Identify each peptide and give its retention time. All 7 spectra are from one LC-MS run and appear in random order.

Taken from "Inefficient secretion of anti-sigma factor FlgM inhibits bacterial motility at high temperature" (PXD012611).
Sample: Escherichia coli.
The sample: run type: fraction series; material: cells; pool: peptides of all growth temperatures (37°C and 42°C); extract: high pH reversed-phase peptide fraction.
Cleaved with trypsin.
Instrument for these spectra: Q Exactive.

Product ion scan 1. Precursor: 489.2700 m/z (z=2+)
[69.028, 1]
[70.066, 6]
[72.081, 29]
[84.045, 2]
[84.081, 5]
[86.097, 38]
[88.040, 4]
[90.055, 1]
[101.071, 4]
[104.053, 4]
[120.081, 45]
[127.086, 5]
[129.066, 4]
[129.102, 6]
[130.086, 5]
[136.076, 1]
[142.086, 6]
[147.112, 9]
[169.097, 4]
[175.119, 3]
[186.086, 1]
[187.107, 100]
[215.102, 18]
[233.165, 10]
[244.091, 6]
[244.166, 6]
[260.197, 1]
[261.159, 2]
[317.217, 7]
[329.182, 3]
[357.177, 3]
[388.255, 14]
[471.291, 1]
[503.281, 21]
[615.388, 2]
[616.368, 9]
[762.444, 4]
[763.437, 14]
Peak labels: 72.081 = immonium V; 84.081 = immonium K-NH3; 86.097 = immonium L/I; 88.040 = a1; 101.071 = int. AG-CO; 120.081 = immonium F; 129.066 = int. AG; 129.102 = y1-H2O; 130.086 = y1-NH3; 147.112 = y1; 187.107 = a2; 215.102 = b2; 233.165 = int. FI-CO; 244.091 = int. N[Deamidated]AG; 260.197 = y2; 261.159 = int. FI; 317.217 = y3; 357.177 = int. IN[Deamidated]AG; 388.255 = y4; 503.281 = y5; 616.368 = y6; 763.437 = y7
Leading candidate: DVFIN[Deamidated]AGIK
Reliability: secure, 99%
Recorded at 46.5 min

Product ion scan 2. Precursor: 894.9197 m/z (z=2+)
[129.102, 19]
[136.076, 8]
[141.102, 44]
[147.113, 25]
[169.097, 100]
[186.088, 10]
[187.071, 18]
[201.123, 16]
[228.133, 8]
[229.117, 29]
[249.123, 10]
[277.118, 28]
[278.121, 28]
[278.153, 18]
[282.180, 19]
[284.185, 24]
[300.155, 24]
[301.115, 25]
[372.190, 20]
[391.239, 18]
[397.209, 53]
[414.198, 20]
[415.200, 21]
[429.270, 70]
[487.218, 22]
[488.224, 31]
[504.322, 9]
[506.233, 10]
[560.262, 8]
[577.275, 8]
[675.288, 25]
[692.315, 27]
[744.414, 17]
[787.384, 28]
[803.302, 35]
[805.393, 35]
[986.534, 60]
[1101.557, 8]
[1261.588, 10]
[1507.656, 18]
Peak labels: 129.102 = y1-H2O; 141.102 = a2; 147.113 = y1; 169.097 = b2; 201.123 = int. LD-CO; 229.117 = int. LD; 278.153 = y2; 282.180 = b3; 300.155 = int. ALD; 391.239 = y3; 397.209 = b4; 504.322 = y4; 803.302 = b7; 986.534 = y8; 1101.557 = y9; 1261.588 = y10; 1507.656 = y12
Leading candidate: PALDMC[Carbamidomethyl]DPQQEILMK
Reliability: secure, 99%
Recorded at 58.6 min

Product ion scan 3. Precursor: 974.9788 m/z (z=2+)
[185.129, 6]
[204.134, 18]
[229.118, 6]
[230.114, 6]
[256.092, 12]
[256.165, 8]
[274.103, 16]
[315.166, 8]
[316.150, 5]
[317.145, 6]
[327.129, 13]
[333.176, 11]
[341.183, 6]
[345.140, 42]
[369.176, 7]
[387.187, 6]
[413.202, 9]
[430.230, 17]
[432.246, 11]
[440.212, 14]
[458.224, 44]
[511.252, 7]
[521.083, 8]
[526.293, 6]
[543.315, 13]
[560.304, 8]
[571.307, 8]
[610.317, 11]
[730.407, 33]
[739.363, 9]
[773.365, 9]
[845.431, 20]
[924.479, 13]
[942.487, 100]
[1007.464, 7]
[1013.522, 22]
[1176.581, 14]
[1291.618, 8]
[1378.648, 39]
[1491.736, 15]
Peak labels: 185.129 = int. AI; 204.134 = y2; 229.118 = b2; 230.114 = int. SAA; 256.092 = int. N[Deamidated]SA-H2O; 256.165 = int. AAI; 274.103 = int. N[Deamidated]SA; 315.166 = y3-H2O; 316.150 = b3; 333.176 = y3; 345.140 = int. N[Deamidated]SAA; 369.176 = b4-H2O; 387.187 = b4; 430.230 = a5; 432.246 = y4; 440.212 = b5-H2O; 458.224 = b5; 511.252 = int. PN[Deamidated]GLQ; 543.315 = a6; 560.304 = y5; 571.307 = b6; 610.317 = int. PN[Deamidated]GLQV; 730.407 = y7; 773.365 = b8; 845.431 = y8; 924.479 = y9-H2O; 942.487 = y9; 1007.464 = b10; 1013.522 = y10; 1176.581 = y11; 1291.618 = y12; 1378.648 = y13; 1491.736 = y14
Leading candidate: LN[Deamidated]SAAISDYAPN[Deamidated]GLQVEGK
Reliability: secure, 98%
Recorded at 53.4 min

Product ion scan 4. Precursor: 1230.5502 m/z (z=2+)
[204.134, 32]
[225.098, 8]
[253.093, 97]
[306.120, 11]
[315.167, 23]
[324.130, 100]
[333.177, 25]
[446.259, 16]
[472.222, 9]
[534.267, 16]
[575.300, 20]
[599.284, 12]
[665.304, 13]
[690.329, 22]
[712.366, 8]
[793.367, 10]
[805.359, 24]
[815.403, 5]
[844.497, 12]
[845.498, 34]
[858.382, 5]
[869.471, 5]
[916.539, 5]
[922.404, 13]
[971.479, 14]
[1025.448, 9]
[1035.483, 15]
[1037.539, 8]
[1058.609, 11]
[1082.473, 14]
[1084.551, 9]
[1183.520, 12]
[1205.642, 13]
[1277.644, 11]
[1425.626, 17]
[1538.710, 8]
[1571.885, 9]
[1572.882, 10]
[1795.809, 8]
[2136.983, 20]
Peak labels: 204.134 = y2; 225.098 = a2; 253.093 = b2; 306.120 = b3-H2O; 315.167 = y3-H2O; 324.130 = b3; 333.177 = y3; 446.259 = y4; 534.267 = b5; 575.300 = y5; 599.284 = int. PLMQE; 665.304 = b6; 690.329 = y6; 712.366 = int. PLMQEI; 793.367 = b7; 805.359 = y7; 922.404 = b8; 1025.448 = y9; 1035.483 = b9; 1082.473 = y10; 1183.520 = y11; 1425.626 = y13; 1538.710 = y14; 1795.809 = y16; 2136.983 = y19
Leading candidate: DHAPLMQEINQTGGYN[Deamidated]DEIEGK
Reliability: secure, 99%
Recorded at 47.3 min

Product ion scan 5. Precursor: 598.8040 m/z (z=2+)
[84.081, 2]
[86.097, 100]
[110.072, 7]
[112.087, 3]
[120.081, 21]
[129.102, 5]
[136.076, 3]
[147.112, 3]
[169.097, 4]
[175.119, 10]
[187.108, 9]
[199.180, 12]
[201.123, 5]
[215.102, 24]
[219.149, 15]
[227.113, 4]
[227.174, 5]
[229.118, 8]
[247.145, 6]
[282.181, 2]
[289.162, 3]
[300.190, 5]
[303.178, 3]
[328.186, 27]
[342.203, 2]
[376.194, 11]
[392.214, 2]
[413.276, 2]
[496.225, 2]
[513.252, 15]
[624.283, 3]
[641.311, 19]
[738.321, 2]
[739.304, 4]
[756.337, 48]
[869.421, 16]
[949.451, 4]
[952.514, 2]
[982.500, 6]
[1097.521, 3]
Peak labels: 86.097 = immonium L/I; 110.072 = immonium H; 112.087 = immonium R-NH3; 175.119 = y1; 187.108 = a2; 199.180 = int. LL-CO; 201.123 = int. DL-CO; 215.102 = b2; 227.174 = int. LL; 229.118 = int. DL; 289.162 = y2; 300.190 = a3; 328.186 = b3; 342.203 = int. DLL; 376.194 = y3; 496.225 = y4-NH3; 513.252 = y4; 624.283 = y5-NH3; 641.311 = y5; 738.321 = y6-H2O; 739.304 = y6-NH3; 756.337 = y6; 869.421 = y7; 982.500 = y8
Leading candidate: VDLLN[Deamidated]QHSNR
Reliability: secure, 99%
Recorded at 23.1 min

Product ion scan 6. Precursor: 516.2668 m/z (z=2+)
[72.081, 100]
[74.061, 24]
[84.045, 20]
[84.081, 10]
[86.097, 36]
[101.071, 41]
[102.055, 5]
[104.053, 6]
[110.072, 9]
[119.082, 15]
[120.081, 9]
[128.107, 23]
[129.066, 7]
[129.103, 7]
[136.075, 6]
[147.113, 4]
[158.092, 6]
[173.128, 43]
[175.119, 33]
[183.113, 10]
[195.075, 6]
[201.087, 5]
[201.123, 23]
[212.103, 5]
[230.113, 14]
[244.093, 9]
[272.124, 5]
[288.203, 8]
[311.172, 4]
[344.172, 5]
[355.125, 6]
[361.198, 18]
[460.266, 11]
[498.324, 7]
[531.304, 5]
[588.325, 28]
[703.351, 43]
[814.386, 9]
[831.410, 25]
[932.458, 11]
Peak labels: 72.081 = immonium V; 74.061 = immonium T; 84.045 = immonium Q-NH3; 101.071 = immonium Q; 129.066 = int. GA; 158.092 = y1-NH3; 173.128 = a2; 175.119 = y1; 183.113 = b2-H2O; 201.123 = b2; 212.103 = int. TQ-H2O; 230.113 = int. TQ; 244.093 = int. QN[Deamidated]; 311.172 = b3-H2O; 344.172 = y2-NH3; 361.198 = y2; 460.266 = y3; 531.304 = y4; 588.325 = y5; 703.351 = y6; 814.386 = y7-NH3; 831.410 = y7; 932.458 = y8
Leading candidate: VTQN[Deamidated]GAVWR
Reliability: secure, 99%
Recorded at 24.9 min

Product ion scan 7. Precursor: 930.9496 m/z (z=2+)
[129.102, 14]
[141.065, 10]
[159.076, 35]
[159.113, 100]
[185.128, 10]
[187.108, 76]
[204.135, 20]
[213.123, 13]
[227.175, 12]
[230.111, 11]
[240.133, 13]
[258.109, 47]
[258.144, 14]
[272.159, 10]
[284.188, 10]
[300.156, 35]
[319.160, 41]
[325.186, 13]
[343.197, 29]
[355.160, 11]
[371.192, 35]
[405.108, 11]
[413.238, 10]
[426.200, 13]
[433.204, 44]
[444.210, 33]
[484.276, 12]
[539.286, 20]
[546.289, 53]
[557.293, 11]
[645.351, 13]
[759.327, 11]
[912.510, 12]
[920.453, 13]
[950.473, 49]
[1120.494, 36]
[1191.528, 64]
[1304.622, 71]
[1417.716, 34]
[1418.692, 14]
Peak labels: 129.102 = y1-H2O; 159.113 = a2; 185.128 = int. AI; 187.108 = b2; 204.135 = y2; 227.175 = int. II; 240.133 = b3-H2O; 258.109 = int. AN[Deamidated]A; 258.144 = b3; 300.156 = int. N[Deamidated]AI; 319.160 = y3; 355.160 = b4-H2O; 371.192 = int. AN[Deamidated]AI; 405.108 = int. C[Carbamidomethyl]DE; 413.238 = int. N[Deamidated]AII; 426.200 = b5-H2O; 433.204 = y4; 444.210 = b5; 539.286 = b6-H2O; 546.289 = y5; 557.293 = b6; 645.351 = y6; 1120.494 = y10; 1191.528 = y11; 1304.622 = y12
Leading candidate: SVAN[Deamidated]AIIAAC[Carbamidomethyl]DEVLNN[Deamidated]GK
Reliability: secure, 98%
Recorded at 58.1 min